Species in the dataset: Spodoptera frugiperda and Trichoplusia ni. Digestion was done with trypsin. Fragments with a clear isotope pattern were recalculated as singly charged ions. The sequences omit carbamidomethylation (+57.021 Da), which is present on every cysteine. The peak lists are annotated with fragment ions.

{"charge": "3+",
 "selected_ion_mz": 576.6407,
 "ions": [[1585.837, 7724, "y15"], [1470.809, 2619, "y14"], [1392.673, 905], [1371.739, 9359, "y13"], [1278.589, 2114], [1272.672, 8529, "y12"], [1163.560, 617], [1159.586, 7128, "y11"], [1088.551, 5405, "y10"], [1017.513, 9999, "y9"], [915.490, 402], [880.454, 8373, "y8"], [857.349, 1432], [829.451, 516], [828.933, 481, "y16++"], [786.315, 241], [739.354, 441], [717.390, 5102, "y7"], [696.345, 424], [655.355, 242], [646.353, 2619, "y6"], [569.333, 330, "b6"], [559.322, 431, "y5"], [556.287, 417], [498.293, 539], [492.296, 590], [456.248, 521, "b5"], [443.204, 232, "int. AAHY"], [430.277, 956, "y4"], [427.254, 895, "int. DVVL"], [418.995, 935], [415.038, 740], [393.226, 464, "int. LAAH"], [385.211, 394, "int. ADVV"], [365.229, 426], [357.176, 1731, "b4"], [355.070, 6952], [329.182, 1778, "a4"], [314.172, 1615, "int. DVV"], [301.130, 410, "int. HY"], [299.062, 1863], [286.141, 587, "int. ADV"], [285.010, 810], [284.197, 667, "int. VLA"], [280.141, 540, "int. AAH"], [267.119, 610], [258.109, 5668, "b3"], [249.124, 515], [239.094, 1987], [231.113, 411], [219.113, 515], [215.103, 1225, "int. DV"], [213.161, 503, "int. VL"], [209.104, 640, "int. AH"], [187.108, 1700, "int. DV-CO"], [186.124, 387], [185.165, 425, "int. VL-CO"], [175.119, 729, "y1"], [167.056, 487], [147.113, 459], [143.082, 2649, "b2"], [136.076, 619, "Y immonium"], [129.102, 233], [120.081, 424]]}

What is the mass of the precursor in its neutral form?
1726.900 Da, calculated as (m/z − 1.00728) × 3.

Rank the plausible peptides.
AADVVLAAHYASEAALR
Confidence in the match: 0.99
Lower-ranked matches: -

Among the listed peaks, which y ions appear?
y1, y4, y5, y6, y7, y8, y9, y10, y11, y12, y13, y14, y15 and y16.

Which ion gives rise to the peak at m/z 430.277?
Identity of m/z 430.277: y4 - the last 4 residues (AALR), charge 1+.

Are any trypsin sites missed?
No missed cleavages.

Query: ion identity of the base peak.
m/z 1017.513 is due to y9, that is, the last 9 residues (HYASEAALR), charge 1+.